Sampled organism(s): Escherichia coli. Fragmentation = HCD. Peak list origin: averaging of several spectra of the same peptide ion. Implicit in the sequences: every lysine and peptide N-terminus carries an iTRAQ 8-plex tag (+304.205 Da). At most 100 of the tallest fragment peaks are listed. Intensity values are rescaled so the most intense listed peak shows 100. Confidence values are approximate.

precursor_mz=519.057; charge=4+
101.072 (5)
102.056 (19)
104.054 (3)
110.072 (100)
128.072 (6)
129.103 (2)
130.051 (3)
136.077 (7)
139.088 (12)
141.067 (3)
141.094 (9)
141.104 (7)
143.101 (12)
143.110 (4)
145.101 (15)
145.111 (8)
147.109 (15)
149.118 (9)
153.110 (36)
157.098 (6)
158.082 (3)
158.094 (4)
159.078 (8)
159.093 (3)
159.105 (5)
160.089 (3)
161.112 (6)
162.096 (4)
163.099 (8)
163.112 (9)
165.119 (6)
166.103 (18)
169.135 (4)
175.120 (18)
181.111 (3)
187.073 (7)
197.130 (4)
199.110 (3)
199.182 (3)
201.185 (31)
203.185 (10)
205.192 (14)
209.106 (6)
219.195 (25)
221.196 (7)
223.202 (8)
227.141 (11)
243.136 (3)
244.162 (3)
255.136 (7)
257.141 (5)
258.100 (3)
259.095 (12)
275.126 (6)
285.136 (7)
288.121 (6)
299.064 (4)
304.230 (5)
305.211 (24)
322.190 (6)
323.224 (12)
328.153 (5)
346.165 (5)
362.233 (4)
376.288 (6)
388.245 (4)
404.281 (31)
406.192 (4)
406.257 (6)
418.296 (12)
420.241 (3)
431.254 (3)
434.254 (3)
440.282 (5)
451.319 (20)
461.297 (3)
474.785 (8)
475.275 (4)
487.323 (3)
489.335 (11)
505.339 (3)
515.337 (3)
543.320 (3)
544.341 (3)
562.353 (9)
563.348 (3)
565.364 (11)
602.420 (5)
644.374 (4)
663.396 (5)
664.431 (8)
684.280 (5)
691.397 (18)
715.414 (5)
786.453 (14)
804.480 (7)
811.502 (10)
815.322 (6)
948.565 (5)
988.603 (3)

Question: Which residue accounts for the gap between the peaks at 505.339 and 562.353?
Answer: A gap of 57.014 fits glycine (G), residue mass 57.021.

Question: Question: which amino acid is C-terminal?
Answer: The residue is lysine (K).

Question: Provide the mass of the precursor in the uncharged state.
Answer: The calculation (m/z − 1.00728) × 4 returns 2072.199 Da.

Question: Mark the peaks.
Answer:
immonium E	102.056
immonium H	110.072
TGE internal	288.121
intact tag	305.211
IAH internal	322.190
AHH internal	346.165
a1	376.288
b1	404.281
y4++	406.257
y1	451.319
y5++	474.785
b2-H2O	487.323
b2	505.339
y6++	543.320
b3-H2O	544.341
b3	562.353
b3 13C	563.348
y2	565.364
a4	663.396
y3	664.431
b4	691.397
b5	804.480
y4	811.502
y5	948.565
b7	988.603

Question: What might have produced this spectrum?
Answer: VTGELIAHHFVNK, 99%

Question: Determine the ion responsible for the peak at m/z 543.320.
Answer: The peak at m/z 543.320 is y6++: the last 6 residues (HHFVNK), charge 2+.

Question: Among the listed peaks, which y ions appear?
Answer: y1, y2, y3, y4, y5 and y6.

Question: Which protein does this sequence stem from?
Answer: ATP-dependent DNA helicase Rep (rep, P09980), residues 327 to 339.